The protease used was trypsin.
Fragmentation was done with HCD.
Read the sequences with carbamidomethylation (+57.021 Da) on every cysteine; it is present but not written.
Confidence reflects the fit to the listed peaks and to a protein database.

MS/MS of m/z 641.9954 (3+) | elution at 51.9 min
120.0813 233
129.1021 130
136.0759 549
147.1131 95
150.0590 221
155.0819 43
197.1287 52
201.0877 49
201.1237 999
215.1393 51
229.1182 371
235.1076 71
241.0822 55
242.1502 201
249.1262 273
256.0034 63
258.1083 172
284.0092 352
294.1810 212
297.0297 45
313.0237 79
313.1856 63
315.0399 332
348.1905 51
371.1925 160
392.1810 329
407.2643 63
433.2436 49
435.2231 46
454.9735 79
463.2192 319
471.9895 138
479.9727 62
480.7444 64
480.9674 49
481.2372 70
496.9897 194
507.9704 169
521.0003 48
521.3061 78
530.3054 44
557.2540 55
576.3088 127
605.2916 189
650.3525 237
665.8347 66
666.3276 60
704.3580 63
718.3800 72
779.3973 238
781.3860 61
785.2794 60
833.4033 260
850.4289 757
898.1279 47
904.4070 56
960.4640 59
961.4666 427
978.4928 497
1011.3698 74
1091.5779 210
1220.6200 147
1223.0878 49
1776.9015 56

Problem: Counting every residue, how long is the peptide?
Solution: 16 residues long.

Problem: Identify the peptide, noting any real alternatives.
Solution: DLYAIQEIQAEENLFK
Probability correct: 99%

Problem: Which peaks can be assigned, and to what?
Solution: y1 (147.11); y2 (294.18); y3 (407.26); y4 (521.31); y5 (650.35); y6 (779.40); y7 (850.43); y8 (978.49); y9 (1091.58); y10 (1220.62); b2 (229.12); b3 (392.18); b4 (463.22); b5 (576.31); b6 (704.36); b7 (833.40); y1-H2O (129.10); y8-H2O (960.46); y8-NH3 (961.47); y8-H2O^2 (480.74); y8-NH3^2 (481.24); y11-H2O^2 (665.83); y11-NH3^2 (666.33); a2 (201.12); a4 (435.22); int AE (201.09); int YA (235.11); int IQ (242.15); int QE (258.11); int AIQ (313.19); int LYA (348.19); int IQE (371.19); imm(F) (120.08); imm(Y) (136.08)

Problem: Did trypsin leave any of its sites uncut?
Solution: Missed cleavages: none.